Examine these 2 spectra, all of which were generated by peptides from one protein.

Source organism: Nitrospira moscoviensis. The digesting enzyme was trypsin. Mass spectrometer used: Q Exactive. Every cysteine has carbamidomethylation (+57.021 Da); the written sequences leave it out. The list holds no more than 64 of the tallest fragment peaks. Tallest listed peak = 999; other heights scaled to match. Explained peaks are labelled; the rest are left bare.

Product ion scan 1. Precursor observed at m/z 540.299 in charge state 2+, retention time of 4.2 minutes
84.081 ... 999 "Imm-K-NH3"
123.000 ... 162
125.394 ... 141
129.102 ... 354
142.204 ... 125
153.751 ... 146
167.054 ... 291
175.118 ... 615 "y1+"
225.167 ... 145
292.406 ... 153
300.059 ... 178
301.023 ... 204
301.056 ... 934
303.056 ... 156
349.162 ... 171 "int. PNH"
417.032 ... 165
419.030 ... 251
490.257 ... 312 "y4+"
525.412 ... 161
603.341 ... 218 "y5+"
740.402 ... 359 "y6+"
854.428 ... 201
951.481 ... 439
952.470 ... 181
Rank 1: KPNHITVDR
ID confidence: 0.99
Not ruled out: none

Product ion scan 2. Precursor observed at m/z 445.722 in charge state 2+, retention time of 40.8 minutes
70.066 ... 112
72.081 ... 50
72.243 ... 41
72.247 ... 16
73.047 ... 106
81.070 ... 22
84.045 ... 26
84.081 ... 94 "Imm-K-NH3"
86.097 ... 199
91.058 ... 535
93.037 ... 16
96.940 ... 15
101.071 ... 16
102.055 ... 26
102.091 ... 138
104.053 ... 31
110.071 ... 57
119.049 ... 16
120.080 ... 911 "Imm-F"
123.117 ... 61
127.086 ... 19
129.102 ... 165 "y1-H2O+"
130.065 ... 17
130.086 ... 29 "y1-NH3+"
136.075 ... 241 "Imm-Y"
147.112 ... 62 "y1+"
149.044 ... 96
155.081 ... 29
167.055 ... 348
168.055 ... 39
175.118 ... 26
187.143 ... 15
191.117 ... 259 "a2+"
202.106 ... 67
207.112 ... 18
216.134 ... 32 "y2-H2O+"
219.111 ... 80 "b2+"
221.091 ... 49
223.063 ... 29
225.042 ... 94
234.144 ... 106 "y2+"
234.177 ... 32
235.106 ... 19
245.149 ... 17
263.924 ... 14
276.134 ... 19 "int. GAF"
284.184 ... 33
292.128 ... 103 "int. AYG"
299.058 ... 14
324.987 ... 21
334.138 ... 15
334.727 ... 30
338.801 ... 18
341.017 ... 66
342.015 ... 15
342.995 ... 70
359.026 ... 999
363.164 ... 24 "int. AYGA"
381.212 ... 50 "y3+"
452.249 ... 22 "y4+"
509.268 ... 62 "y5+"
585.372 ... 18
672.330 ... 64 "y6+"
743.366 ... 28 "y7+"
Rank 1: FAYGAFSK
ID confidence: 0.99
Not ruled out: none

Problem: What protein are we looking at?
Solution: Antitoxin SocA-like Panacea domain-containing protein (NITMOv2_0917, A0A0K2G8Q2).

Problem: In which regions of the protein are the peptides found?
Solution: KPNHITVDR (3-11), FAYGAFSK (58-65).

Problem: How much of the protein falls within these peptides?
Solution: Coverage by residue: 17 of 198 (9%).